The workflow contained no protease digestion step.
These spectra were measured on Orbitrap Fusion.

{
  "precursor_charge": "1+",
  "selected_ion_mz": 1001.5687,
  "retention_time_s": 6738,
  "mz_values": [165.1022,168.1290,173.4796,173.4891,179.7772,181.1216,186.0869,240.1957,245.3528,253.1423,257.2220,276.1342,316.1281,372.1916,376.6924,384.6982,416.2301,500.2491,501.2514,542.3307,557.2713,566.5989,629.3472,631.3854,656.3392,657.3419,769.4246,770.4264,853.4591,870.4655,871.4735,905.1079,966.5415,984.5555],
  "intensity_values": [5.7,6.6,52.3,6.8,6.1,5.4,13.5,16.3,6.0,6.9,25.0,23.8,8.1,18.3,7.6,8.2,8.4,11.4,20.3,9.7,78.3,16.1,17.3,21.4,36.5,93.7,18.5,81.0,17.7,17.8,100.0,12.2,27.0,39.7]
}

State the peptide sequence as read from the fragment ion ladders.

Neutral mass 1000.561 Da (precursor m/z 1001.5687, 1+).

b series, N-terminal residue first, counted from a proton (1.007):
b? 372.1916: +371.1843 = an open gap
b? 500.2491: +128.0575 = Q
b? 557.2713: +57.0222 = G
b? 656.3392: +99.0679 = V
b? 769.4246: +113.0854 = L/I
b? 870.4655: +101.0409 = T
Remainder from the last b ion to MH+ minus water: 113.09 = L/I

These singly charged ions give only part of the sequence: [371.1843 Da]QGVLTL. L = Leu or Ile.

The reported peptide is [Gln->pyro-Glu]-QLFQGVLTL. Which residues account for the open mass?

Gap 371.1843 -> [Gln->pyro-Glu]-QLF (371.185)
Calculated mass 1000.559 Da; observed 1000.561 Da.

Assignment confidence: very strong, 99%
Identified fragments: {"b(5)": 557.27, "b(6)": 656.34, "b(7)": 769.42, "b(3)": 372.19, "b(8)": 870.47, "b(4)": 500.25}